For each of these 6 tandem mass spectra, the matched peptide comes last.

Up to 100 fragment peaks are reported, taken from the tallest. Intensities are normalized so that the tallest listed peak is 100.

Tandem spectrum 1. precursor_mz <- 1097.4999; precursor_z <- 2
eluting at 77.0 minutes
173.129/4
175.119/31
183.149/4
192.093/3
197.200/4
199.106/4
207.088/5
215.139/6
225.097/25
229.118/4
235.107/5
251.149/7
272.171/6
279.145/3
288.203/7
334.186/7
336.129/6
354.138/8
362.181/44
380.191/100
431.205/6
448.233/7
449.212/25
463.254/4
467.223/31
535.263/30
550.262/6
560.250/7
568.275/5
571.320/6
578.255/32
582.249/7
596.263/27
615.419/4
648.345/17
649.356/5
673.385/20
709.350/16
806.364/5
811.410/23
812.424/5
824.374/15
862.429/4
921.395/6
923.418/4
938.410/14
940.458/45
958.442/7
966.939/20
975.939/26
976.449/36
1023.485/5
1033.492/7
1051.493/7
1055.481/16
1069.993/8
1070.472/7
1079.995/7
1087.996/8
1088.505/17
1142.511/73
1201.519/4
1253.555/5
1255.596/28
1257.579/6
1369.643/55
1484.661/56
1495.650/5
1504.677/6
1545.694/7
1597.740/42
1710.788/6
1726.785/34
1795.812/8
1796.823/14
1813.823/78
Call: ELHSELDNLSDEYLSC[+57.0215]LR via the M+1 peak 90%
Molecular formula: C92H145N25O35S | Precursor neutral mass: 2192.985 Da (M+1 peak)
Ions assigned: y1 at 175.119 | internal-HS-H2O at 207.088 | a2 at 215.139 | internal-HS at 225.097 | internal-LD at 229.118 | internal-LH at 251.149 | y2 at 288.203 | internal-HSE-H2O at 336.129 | internal-HSE at 354.138 | b3-H2O at 362.181 | b3 at 380.191 | y3-NH3 at 431.205 | y3 at 448.233 | b4-H2O at 449.212 | b4 at 467.223 | y4 at 535.263 | b5-H2O at 578.255 | b5 at 596.263 | y5 at 648.345 | b6 at 709.350 | b7-H2O at 806.364 | y6 at 811.410 | b7 at 824.374 | b8-NH3 at 921.395 | y7-NH3 at 923.418 | b8 at 938.410 | y7 at 940.458 | y16-H2O++ at 966.939 | y16++ at 975.939 | y16++ 13C at 976.449 | y17-H2O++ at 1023.485 | b9-H2O at 1033.492 | b9 at 1051.493 | y8 at 1055.481 | p-H2O++ at 1087.996 | p-NH3++ at 1088.505 | y9 at 1142.511 | b11 at 1253.555 | y10 at 1255.596 | y11 at 1369.643 | y12 at 1484.661 | y13 at 1597.740 | y14 at 1726.785 | y15-H2O at 1795.812 | y15-H2O 13C at 1796.823 | y15 at 1813.823

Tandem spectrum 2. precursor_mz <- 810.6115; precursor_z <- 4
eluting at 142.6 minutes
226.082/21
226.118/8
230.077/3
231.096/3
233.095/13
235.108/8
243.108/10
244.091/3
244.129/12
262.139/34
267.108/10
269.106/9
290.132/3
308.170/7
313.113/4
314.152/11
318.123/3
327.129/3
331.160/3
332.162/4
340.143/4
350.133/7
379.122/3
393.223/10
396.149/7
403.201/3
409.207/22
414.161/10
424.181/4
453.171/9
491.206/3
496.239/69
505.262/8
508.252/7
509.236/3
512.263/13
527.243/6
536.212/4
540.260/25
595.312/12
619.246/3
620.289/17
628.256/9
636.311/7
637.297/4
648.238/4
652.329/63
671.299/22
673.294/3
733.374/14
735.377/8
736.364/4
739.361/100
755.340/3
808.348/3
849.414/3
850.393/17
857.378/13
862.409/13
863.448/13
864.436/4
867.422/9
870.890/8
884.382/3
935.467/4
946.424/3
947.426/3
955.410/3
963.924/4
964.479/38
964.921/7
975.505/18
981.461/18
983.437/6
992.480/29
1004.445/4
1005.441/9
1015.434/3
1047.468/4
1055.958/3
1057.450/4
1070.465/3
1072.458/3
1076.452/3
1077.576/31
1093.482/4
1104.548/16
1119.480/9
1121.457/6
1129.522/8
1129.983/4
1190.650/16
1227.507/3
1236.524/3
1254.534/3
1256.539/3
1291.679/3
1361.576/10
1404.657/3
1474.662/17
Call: MTVAHMWFDNQIHEADTTENQSGVSFDK via the M+1 peak 90%
Molecular formula: C139H204N38O48S2 | Precursor neutral mass: 3238.417 Da (M+1 peak)
Ions assigned: internal-EN-H2O at 226.082 | internal-DN at 230.077 | internal-TE at 231.096 | b2 at 233.095 | internal-SF at 235.108 | internal-NQ at 243.108 | internal-EN at 244.091 | y2-H2O at 244.129 | y2 at 262.139 | internal-HE at 267.108 | internal-HM at 269.106 | internal-VAH at 308.170 | b3-H2O at 314.152 | internal-SGVS at 331.160 | b3 at 332.162 | internal-AHM at 340.143 | internal-SFD at 350.133 | b4 at 403.201 | y3 at 409.207 | internal-HEAD at 453.171 | y4 at 496.239 | internal-QIHE at 508.252 | a5 at 512.263 | b5 at 540.260 | y5 at 595.312 | y6 at 652.329 | b6 at 671.299 | y7 at 739.361 | y8-H2O at 849.414 | y8-NH3 at 850.393 | b7 at 857.378 | y8 at 867.422 | b14++ at 870.890 | b16-NH3++ at 955.410 | b16++ at 963.924 | y9 at 981.461 | b8 at 1004.445 | b17-H2O++ at 1005.441 | b18-H2O++ at 1055.958 | y10-NH3 at 1093.482 | b9 at 1119.480 | b11 at 1361.576 | b12 at 1474.662

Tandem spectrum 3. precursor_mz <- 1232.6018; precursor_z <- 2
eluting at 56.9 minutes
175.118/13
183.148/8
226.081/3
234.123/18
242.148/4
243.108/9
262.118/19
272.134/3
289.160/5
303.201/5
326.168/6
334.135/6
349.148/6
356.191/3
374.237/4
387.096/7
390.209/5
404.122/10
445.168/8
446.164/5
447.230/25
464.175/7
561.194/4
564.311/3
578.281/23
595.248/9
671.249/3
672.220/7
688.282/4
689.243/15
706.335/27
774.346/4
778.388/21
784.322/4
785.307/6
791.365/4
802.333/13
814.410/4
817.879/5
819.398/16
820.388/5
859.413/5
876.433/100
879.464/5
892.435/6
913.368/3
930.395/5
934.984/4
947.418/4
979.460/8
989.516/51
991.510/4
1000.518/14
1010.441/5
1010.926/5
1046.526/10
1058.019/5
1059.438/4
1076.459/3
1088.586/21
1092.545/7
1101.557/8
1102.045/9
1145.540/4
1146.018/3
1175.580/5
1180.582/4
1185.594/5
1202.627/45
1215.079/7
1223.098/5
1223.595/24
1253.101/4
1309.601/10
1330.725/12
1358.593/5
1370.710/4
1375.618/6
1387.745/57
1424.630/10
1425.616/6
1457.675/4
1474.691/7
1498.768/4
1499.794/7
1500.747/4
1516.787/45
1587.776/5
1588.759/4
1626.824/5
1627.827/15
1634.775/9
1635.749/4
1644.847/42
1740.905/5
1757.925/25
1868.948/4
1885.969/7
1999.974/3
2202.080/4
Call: NFSDNQLQEGKNVIGLQMGTNR via the M+1 peak 90%
Molecular formula: C102H167N33O36S | Precursor neutral mass: 2463.189 Da (M+1 peak)
Ions assigned: y1 at 175.118 | a2 at 234.123 | internal-QL at 242.148 | internal-NQ at 243.108 | b2 at 262.118 | y2-NH3 at 272.134 | y2 at 289.160 | b3 at 349.148 | internal-NQL at 356.191 | y3 at 390.209 | internal-SDNQ at 445.168 | b4-H2O at 446.164 | y4 at 447.230 | b4 at 464.175 | b5-NH3 at 561.194 | b6-NH3 at 689.243 | y6 at 706.335 | b7-NH3 at 802.333 | y15-NH3++ at 814.410 | y8-NH3 at 859.413 | y8 at 876.433 | y16++ at 879.464 | b8-NH3 at 930.395 | y17-NH3++ at 934.984 | b8 at 947.418 | y9 at 989.516 | y18-H2O++ at 991.510 | y18++ at 1000.518 | y19++ at 1058.019 | b9-NH3 at 1059.438 | b9 at 1076.459 | y10 at 1088.586 | y20-H2O++ at 1092.545 | y20++ at 1101.557 | y11-NH3 at 1185.594 | y11 at 1202.627 | p-H2O++ at 1223.098 | p-NH3++ at 1223.595 | y12 at 1330.725 | b12-NH3 at 1358.593 | y13-NH3 at 1370.710 | b12 at 1375.618 | y13 at 1387.745 | b13-NH3 at 1457.675 | b13 at 1474.691 | y14-H2O at 1498.768 | y14 at 1516.787 | b14 at 1587.776 | y15-H2O at 1626.824 | y15-NH3 at 1627.827 | y15 at 1644.847 | y16-NH3 at 1740.905 | y16 at 1757.925 | y20 at 2202.080

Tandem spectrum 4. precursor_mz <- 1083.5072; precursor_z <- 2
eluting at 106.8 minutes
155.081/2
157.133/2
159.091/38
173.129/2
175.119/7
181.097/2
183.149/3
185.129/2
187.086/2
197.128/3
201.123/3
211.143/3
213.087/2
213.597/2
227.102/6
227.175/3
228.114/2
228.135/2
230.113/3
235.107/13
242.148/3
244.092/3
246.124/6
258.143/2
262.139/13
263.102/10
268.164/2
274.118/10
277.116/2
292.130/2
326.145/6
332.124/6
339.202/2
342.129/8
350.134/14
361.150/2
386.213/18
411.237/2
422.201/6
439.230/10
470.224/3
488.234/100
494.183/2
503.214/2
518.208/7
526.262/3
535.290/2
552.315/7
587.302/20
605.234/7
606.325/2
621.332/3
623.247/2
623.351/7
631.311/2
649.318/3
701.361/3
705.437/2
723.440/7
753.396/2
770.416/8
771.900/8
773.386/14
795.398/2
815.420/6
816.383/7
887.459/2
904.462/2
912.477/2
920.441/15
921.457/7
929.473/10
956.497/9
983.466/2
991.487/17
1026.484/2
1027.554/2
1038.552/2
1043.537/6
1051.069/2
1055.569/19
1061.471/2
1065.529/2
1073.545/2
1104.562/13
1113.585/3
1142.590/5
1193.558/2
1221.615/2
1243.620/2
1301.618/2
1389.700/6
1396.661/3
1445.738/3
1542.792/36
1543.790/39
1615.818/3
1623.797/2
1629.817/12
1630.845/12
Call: DFSWSPGGNIIAFWVPEDK via the M+1 peak 90%
Molecular formula: C103H141N23O29 | Precursor neutral mass: 2165.000 Da (M+1 peak)
Ions assigned: internal-PG at 155.081 | internal-IA-CO at 157.133 | imm W at 159.091 | internal-IA at 185.129 | internal-VP at 197.128 | internal-PE at 227.102 | internal-II at 227.175 | internal-NI at 228.135 | a2 at 235.107 | internal-SW-CO at 246.124 | y2 at 262.139 | b2 at 263.102 | internal-SW at 274.118 | internal-PGGN at 326.145 | b3-H2O at 332.124 | internal-PED at 342.129 | b3 at 350.134 | internal-SWS at 361.150 | internal-PGGNI at 439.230 | y4-H2O at 470.224 | y4 at 488.234 | b4-H2O at 518.208 | internal-PGGNII at 552.315 | y5 at 587.302 | b5-H2O at 605.234 | b5 at 623.247 | y14++ at 771.900 | y6 at 773.386 | y15++ at 815.420 | y7 at 920.441 | y8 at 991.487 | b10 at 1061.471 | y9 at 1104.562 | y13 at 1445.738 | y14 at 1542.792 | y14 13C at 1543.790 | y15 at 1629.817

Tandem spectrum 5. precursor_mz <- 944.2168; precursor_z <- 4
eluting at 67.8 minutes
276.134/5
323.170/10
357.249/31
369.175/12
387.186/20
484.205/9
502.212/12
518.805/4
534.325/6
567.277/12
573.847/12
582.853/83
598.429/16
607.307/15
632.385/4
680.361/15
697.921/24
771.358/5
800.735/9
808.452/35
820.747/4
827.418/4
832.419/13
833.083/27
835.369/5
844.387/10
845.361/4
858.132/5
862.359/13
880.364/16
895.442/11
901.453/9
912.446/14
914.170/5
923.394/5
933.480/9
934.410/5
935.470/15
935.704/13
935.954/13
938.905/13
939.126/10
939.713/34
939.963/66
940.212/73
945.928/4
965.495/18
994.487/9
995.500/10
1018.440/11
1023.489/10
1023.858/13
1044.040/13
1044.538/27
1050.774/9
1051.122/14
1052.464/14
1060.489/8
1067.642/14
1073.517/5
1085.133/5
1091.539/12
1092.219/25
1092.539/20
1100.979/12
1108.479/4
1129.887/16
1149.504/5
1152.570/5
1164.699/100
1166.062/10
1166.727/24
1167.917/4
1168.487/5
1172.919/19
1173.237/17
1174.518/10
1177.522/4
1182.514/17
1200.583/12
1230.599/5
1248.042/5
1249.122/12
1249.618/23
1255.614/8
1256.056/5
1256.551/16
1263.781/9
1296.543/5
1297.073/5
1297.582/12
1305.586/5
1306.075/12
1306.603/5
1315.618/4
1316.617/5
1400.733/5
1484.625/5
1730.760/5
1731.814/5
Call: EKEN[+0.9840]GFSSPPQIKDEPEDDGYFVPPKEDIKPLK 90%
Molecular formula: C170H257N39O58 | Precursor neutral mass: 3772.838 Da
Ions assigned: internal-PPQ at 323.170 | y3 at 357.249 | b3-H2O at 369.175 | b3 at 387.186 | b4-H2O at 484.205 | b4 at 502.212 | y9++ at 534.325 | internal-PPKED at 567.277 | y10-H2O++ at 573.847 | y10++ at 582.853 | y5 at 598.429 | y11++ at 632.385 | internal-PPKEDI at 680.361 | b14-NH3++ at 771.358 | b15++ at 844.387 | b8-H2O at 862.359 | b8 at 880.364 | p-H2O++++ at 939.713 | p-NH3++++ at 939.963 | p-NH3++++ 13C at 940.212 | y25+++ at 965.495 | y17++ at 995.500 | y18++ at 1044.040 | y18++ 13C at 1044.538 | y9 at 1067.642 | y29+++ at 1091.539 | b20++ at 1100.979 | y30+++ at 1129.887 | y10 at 1164.699 | y20++ at 1166.062 | y31+++ at 1172.919 | b21++ at 1182.514 | b22++ at 1256.056 | y11 at 1263.781 | b23-NH3++ at 1297.073 | b12-H2O at 1297.582 | b23++ at 1305.586 | b12 at 1315.618 | b12 13C at 1316.617

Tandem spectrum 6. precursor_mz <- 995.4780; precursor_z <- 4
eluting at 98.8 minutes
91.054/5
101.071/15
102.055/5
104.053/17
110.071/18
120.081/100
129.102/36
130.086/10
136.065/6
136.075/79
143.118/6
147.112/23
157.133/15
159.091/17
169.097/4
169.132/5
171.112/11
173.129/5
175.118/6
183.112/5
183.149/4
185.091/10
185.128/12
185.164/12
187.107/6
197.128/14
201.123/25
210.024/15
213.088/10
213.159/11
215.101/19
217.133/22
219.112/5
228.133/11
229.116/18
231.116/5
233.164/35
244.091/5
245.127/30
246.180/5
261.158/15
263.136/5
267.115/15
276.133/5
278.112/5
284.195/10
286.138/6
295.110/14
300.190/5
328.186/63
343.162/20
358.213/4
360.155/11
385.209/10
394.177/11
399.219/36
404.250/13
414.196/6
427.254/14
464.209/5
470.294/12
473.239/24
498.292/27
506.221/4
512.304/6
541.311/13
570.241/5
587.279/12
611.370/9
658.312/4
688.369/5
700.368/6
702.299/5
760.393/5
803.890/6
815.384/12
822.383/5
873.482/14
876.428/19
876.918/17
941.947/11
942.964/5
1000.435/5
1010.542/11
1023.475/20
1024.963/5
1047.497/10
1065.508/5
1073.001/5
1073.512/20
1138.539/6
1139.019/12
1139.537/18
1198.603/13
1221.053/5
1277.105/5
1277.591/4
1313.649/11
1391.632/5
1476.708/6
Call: VDIVAINDPFIDLN[+0.9840]YMVYMFQYDSTHGKFHGTVK 85%; else VDIVAIN[+0.9840]DPFIDLNYMVYMFQYDSTHGKFHGTVK 10%; else VDIVAINDPFIDLNYMVYMFQYDSTHGKFHGTVK via the M+1 peak 5%
Molecular formula: C184H268N42O53S2 | Precursor neutral mass: 3977.883 Da
Ions assigned (first sequence): imm Q at 101.071 | imm M at 104.053 | imm H at 110.071 | imm F at 120.081 | y1-H2O at 129.102 | y1-NH3 at 130.086 | imm Y at 136.075 | internal-VA-CO at 143.118 | y1 at 147.112 | internal-AI-CO at 157.133 | internal-VA at 171.112 | internal-TV-CO at 173.129 | internal-TV-H2O at 183.112 | internal-DP-CO at 185.091 | internal-AI at 185.128 | internal-IV-CO at 185.164 | a2 at 187.107 | internal-TV at 201.123 | internal-DP at 213.088 | internal-IV at 213.159 | b2 at 215.101 | internal-PF-CO at 217.133 | internal-IN at 228.133 | internal-DI at 229.116 | internal-MV at 231.116 | internal-FI-CO at 233.164 | internal-PF at 245.127 | y2 at 246.180 | internal-FI at 261.158 | internal-VY at 263.136 | internal-YM-CO at 267.115 | internal-FQ at 276.133 | internal-IVA at 284.195 | internal-YM at 295.110 | a3 at 300.190 | b3 at 328.186 | internal-IND at 343.162 | internal-PFI at 358.213 | internal-DPF at 360.155 | internal-YMV at 394.177 | y4 at 404.250 | internal-AIND at 414.196 | b4 at 427.254 | a5 at 470.294 | internal-DPFI at 473.239 | b5 at 498.292 | y5 at 541.311 | b6 at 611.370 | y6 at 688.369 | y8 at 873.482 | y15++ at 876.428 | y16++ at 941.947 | y9 at 1010.542 | y17++ at 1023.475 | y18++ at 1073.001 | y19++ at 1138.539 | y21++ at 1277.591 | y12 at 1313.649 | y23++ at 1391.632 | y13 at 1476.708

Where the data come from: Source species: Homo sapiens. Protease: trypsin. The method of fragmentation was HCD.